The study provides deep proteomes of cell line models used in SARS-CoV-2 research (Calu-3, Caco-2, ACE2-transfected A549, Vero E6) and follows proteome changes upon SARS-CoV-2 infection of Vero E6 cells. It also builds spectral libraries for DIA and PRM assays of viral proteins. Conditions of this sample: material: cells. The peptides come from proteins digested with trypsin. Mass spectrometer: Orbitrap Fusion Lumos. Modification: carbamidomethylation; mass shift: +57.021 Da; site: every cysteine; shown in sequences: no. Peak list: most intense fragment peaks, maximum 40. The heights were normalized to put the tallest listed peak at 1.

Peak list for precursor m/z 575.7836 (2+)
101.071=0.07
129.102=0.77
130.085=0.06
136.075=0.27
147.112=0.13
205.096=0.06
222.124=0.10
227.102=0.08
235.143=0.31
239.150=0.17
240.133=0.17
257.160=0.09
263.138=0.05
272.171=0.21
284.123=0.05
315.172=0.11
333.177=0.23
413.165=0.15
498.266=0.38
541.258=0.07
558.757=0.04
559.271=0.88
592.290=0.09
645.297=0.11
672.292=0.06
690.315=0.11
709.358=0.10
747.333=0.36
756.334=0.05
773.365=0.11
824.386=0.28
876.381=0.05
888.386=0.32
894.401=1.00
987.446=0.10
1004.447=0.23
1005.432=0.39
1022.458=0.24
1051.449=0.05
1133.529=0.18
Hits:
  KQFGMPEGEK	99%
Explained intensity: 65% | Bonds covered: 7 of 9 | Order not shown by the fragments: P6-E7, G8-E9
Fragment assignments: 894.401 [y8] | 559.271 [y5] | 129.102 [y1-H2O] | 1005.432 [y9-NH3] | 747.333 [y7] | 1022.458 [y9] | 333.177 [y3] | 1004.447 [b9] | 239.150 [b2-H2O] | 240.133 [b2-NH3] | 413.165 [int. PEGE] | 147.112 [y1] | 690.315 [y6] | 592.290 [b5] | 257.160 [b2] | 227.102 [int. PE] | 101.071 [immonium Q] | 541.258 [y5-H2O] | 130.085 [y1-NH3] | 205.096 [int. FG] | 284.123 [int. PEG]